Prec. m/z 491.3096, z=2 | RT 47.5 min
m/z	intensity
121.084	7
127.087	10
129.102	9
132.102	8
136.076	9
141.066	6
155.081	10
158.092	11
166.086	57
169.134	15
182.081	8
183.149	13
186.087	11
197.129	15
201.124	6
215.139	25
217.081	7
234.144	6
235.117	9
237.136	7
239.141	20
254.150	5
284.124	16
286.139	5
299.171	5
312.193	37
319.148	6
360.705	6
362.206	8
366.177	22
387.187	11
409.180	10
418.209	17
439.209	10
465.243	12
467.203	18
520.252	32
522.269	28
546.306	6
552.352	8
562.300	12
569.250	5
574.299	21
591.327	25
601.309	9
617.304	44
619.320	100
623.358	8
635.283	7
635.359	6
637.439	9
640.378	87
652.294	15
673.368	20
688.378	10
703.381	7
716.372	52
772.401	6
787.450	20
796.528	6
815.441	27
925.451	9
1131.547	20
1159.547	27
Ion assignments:
132.102 y1
796.528 y7
186.087 b2
299.171 b3
640.378 b6
360.705 b7-NH3^2+
158.092 a2
Candidates, best first:
  NALKVNPIL | 85%
  GQIKNVLIP | 5%
More than one sequence is compatible with the scan.
PTMs: none; Molecular formula: C45H80N12O12; Calculated monoisotopic mass: 980.6019 Da; Bonds covered: 4 of 8; Protein match: Importin-11 (IPO11, Q9UI26); Residues: 754-762; Species: Homo sapiens; Residues the ladder does not order: N1-A2, K4-N6, P7-I8
Probably co-isolated: GPVEHVPVF (2+, m/z 490.77): b2 155.081, y1 166.086, b3 254.150, y3 362.206, b5 520.252, b6 619.320, b7 716.372, b8 815.441

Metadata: This sample is of Homo sapiens origin. Sample conditions: strain: C1R.B*35:01; material: B-lymphoblastoid cells; genotype: transfected with HLA-B*35:01; treatment: uninfected; extract: HLA class I peptides immunopurified with W6/32 antibody; fraction: pool 2. Protease digestion: not performed. The instrument used was Q Exactive.